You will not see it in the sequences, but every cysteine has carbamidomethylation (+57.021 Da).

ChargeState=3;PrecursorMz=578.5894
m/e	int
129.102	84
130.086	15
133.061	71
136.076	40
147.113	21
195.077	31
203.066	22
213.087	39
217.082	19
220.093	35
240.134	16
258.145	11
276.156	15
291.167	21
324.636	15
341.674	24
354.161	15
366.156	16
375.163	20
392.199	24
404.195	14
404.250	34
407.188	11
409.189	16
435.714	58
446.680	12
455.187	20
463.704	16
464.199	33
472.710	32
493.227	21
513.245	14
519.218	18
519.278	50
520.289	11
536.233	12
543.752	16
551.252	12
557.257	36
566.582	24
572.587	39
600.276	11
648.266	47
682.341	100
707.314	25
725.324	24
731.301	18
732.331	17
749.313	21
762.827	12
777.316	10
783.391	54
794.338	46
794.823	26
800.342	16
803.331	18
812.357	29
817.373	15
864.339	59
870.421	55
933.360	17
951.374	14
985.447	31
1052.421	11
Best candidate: KQM(ox)DETDSTYDKEK
Certainty: 99%
PTMs: oxidation on M3
Matched intensity: 65%
Bonds covered: 12 of 13
Measured neutral mass: 1732.746 Da
Order not fixed by the main ion series: Q2-M3
Peak annotations:
  129.102 y1-H2O+
  130.086 y1-NH3+
  136.076 Y immonium
  147.113 y1+
  203.066 DS internal
  217.082 TD internal
  240.134 b2-NH3+
  258.145 y2-H2O+
  276.156 y2+
  324.636 b5++
  341.674 y5++
  366.156 b6-H2O++
  375.163 b6++
  392.199 y6++
  404.195 b3+
  404.250 y3+
  435.714 y7++
  493.227 y8++
  519.218 b4+
  519.278 y4+
  536.233 YDKE internal
  543.752 y9++
  557.257 precursor-CH4SO+++
  572.587 precursor-H2O+++
  648.266 b5+
  682.341 y5+
  731.301 b6-H2O+
  749.313 b6+
  783.391 y6+
  794.823 y13-NH3++
  800.342 b7-CH4SO+
  803.331 y13++
  864.339 b7+
  870.421 y7+
  933.360 b8-H2O+
  951.374 b8+
  985.447 y8+
  1052.421 b9+

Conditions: Conditions of this sample: organism: Synechococcus; treatment: cyanophage infection. Digestion protease: trypsin. The measurements used Q Exactive as the mass spectrometer and HCD for fragmentation.